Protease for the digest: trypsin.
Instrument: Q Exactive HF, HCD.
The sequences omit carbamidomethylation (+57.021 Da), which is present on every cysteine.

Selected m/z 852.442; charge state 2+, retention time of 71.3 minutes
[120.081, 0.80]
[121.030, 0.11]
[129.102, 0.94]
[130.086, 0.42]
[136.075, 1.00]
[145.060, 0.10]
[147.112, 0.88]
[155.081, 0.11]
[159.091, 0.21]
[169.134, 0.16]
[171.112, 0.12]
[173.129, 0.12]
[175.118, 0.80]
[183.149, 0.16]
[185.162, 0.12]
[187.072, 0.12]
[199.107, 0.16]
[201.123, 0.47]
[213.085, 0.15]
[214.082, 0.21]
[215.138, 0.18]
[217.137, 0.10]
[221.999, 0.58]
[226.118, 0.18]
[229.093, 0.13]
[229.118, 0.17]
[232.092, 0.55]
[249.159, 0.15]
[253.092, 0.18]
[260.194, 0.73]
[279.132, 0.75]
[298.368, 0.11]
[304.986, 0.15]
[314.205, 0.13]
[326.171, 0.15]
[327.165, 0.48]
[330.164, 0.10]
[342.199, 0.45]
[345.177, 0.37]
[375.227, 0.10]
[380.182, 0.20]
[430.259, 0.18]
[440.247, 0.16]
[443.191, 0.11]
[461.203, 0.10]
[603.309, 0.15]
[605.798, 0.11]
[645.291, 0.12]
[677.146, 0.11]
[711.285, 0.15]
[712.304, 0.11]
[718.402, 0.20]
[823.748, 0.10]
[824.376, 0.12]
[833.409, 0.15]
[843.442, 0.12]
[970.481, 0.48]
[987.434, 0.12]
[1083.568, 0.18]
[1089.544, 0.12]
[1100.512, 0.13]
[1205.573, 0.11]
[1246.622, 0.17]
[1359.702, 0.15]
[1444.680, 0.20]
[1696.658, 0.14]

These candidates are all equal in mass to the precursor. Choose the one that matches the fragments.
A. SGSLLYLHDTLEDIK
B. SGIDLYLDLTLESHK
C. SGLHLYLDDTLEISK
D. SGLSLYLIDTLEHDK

SGSLLYLHDTLEDIK (A). b and y ions matched in the spectrum: 13 for A, 2 for B, 2 for C and 7 for D.

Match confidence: 99%
Matched peaks:
- y(1)-H2O, 129.102
- y(1)-NH3, 130.086
- Y immonium, 136.075
- b(2), 145.060
- y(1), 147.112
- internal-SL-CO, 173.129
- internal-SL, 201.123
- b(3)-H2O, 214.082
- internal-TL, 215.138
- internal-DI, 229.118
- b(3), 232.092
- internal-HD, 253.092
- y(2), 260.194
- internal-SLL, 314.205
- b(4)-H2O, 327.165
- internal-DTL, 330.164
- b(4), 345.177
- y(3), 375.227
- b(5)-H2O, 440.247
- b(6)-H2O, 603.309
- y(6), 718.402
- y(7), 833.409
- parent-H2O^2, 843.442
- y(8), 970.481
- y(9), 1083.568
- y(10), 1246.622
- y(11), 1359.702
- b(13), 1444.680